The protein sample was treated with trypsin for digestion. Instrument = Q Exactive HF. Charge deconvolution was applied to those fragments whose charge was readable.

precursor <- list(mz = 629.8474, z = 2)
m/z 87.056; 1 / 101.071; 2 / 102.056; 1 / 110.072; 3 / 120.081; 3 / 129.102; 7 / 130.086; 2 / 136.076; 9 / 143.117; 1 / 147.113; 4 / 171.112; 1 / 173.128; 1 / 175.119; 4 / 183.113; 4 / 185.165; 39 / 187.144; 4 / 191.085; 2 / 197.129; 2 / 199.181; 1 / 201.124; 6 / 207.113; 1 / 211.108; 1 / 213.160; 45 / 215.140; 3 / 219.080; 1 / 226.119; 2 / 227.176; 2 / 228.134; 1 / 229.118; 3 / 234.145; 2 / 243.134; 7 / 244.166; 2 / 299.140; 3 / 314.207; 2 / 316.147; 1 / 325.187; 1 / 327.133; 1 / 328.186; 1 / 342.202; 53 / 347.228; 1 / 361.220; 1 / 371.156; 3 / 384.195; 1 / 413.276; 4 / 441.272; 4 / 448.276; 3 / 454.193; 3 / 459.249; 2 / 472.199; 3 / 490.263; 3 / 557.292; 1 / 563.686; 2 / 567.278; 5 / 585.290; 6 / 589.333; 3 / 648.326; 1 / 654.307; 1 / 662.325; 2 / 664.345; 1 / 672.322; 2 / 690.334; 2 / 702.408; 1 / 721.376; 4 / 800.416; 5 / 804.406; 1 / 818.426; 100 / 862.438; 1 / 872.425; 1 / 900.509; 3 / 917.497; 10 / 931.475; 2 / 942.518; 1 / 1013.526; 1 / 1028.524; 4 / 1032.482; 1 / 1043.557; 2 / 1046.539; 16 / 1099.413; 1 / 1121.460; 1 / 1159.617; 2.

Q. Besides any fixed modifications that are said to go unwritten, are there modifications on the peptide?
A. Negative.

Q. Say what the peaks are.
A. 102.056 imm(E); 129.102 y_1-H2O; 130.086 y_1-NH3; 147.113 y_1; 173.128 int(IS-CO); 183.113 int(IS-H2O); 185.165 a_2; 187.144 int(TI-CO); 197.129 int(VP); 201.124 int(IS); 211.108 int(EV-H2O); 213.160 b_2; 215.140 int(TI); 229.118 int(EV); 234.145 y_2; 243.134 int(LE); 314.207 a_3; 342.202 b_3; 347.228 y_3; 371.156 int(PGSE); 413.276 a_4; 441.272 b_4; 448.276 y_4; 459.249 y_9^2; 585.290 int(PGSETI); 664.345 y_6; 721.376 y_7; 800.416 y_8-H2O; 818.426 y_8; 917.497 y_9; 1028.524 y_10-H2O; 1046.539 y_10; 1159.617 y_11

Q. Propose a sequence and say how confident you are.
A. {"VLEVPGSETISK": "confident"}

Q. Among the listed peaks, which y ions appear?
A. y1, y2, y3, y4, y6, y7, y8, y9, y10 and y11.

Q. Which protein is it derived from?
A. AT-rich interactive domain-containing protein 3 (ARID3, Q940Y3), residues 295 to 306 (shared; other genes: 4).

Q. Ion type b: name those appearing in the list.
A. b2, b3 and b4.